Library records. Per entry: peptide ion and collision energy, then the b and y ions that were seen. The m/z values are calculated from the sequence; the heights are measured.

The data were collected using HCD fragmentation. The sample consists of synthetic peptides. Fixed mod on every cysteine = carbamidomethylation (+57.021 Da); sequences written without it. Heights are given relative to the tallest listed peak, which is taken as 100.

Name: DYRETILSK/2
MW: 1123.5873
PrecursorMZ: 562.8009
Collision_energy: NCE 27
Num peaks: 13
147.113 13 y1+
234.145 33 y2+
347.229 8 y3+
389.690 1 b6++
423.756 1 y7++
435.199 2 b3+
489.748 2 b8++
505.287 100 y8++
665.289 4 b5+
690.403 1 y6+
778.373 22 b6+
891.457 34 b7+
978.489 15 b8+

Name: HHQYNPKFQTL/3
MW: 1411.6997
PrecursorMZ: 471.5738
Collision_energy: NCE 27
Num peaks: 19
132.102 82 y1+
202.095 8 b3++
233.150 55 y2+
275.125 62 b2+
283.627 23 b4++
340.649 100 b5++
367.216 16 y6++
389.175 7 b6++
403.184 35 b3+
453.222 10 b7++
526.757 19 b8++
566.247 35 b4+
590.786 60 b9++
636.372 5 y5+
641.310 69 b10++
680.290 91 b5+
733.424 46 y6+
777.343 9 b6+
905.438 8 b7+

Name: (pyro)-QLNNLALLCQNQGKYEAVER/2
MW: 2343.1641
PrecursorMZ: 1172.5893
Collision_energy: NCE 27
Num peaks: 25
175.119 26 y1+
304.162 11 y2+
403.230 8 y3+
453.209 39 b4+
474.267 13 y4+
566.293 76 b5+
603.310 12 y5+
637.330 100 b6+
741.344 9 y12++
750.414 37 b7+
766.373 23 y6+
797.886 18 y13++
854.428 29 y14++
863.499 10 b8+
889.946 24 y15++
946.488 19 y16++
951.489 26 y8+
1003.510 13 y17++
1079.548 12 y9+
1193.591 14 y10+
1321.650 15 y11+
1481.680 49 y12+
1594.764 41 y13+
1707.848 15 y14+
1778.885 14 y15+

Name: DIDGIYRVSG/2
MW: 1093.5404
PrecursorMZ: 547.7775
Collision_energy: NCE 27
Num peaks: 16
163.071 13 y2+
229.118 38 b2+
262.140 3 y3+
344.145 16 b3+
401.167 21 b4+
417.211 6 b7++
418.241 13 y4+
466.745 2 b8++
510.261 3 b9++
514.251 7 b5+
581.304 98 y5+
694.388 15 y6+
751.410 47 y7+
833.415 10 b7+
866.437 100 y8+
932.484 12 b8+

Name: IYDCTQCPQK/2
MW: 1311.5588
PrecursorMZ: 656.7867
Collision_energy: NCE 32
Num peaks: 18
147.113 10 y1+
275.171 3 y2+
277.155 20 b2+
372.224 55 y3+
392.182 13 b3+
461.199 5 y7++
518.713 2 y8++
532.255 26 y4+
552.212 2 b4+
600.245 7 y9++
660.313 10 y5+
761.361 23 y6+
781.319 2 b6+
921.392 32 y7+
941.349 2 b7+
1036.419 100 y8+
1038.402 21 b8+
1199.482 31 y9+

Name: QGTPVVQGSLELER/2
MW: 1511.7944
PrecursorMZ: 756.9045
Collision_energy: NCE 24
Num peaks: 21
175.119 5 y1+
186.087 18 b2+
287.135 43 b3+
304.162 5 y2+
417.246 7 y3+
483.256 8 b5+
515.780 2 y9++
546.288 5 y4+
582.325 8 b6+
613.841 100 y11++
659.372 4 y5+
664.364 16 y12++
710.383 5 b7+
746.404 8 y6+
803.426 49 y7+
931.484 57 y8+
1030.553 49 y9+
1129.621 6 y10+
1226.674 76 y11+
1327.722 3 y12+
1384.743 2 y13+

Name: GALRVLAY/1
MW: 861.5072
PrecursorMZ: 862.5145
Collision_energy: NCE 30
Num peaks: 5
242.150 26 b3+
398.251 100 b4+
497.319 20 b5+
610.404 28 b6+
681.441 73 b7+

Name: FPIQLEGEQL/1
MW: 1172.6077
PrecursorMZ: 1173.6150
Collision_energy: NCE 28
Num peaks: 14
245.128 16 b2+
260.160 16 y2+
358.213 14 b3+
446.225 6 y4+
486.271 70 b4+
575.267 10 y5+
599.355 69 b5+
688.351 24 y6+
728.398 100 b6+
785.419 24 b7+
816.410 22 y7+
914.462 83 b8+
1026.547 14 y9+
1042.520 58 b9+

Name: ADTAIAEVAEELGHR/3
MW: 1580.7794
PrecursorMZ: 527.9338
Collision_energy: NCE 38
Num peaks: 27
156.593 2 y2++
175.119 74 y1+
187.071 58 b2+
241.645 5 y4++
288.119 44 b3+
306.167 2 y5++
312.178 16 y2+
359.156 16 b4+
369.199 71 y3+
370.688 5 y6++
406.206 14 y7++
455.741 15 y8++
472.240 6 b5+
482.283 57 y4+
520.262 10 y9++
543.277 1 b6+
555.781 18 y10++
611.326 49 y5+
612.323 14 y11++
647.841 1 y12++
704.341 1 b14++
740.369 55 y6+
811.406 100 y7+
910.474 46 y8+
1039.517 29 y9+
1110.554 39 y10+
1223.638 4 y11+

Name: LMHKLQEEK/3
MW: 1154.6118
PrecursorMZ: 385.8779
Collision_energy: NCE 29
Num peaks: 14
147.113 76 y1+
245.132 4 b2+
255.646 5 b4++
276.155 64 y2+
312.189 31 b5++
323.674 6 y5++
376.218 13 b6++
382.191 72 b3+
405.198 25 y3+
440.739 15 b7++
505.260 5 b8++
510.286 44 b4+
533.257 59 y4+
646.341 100 y5+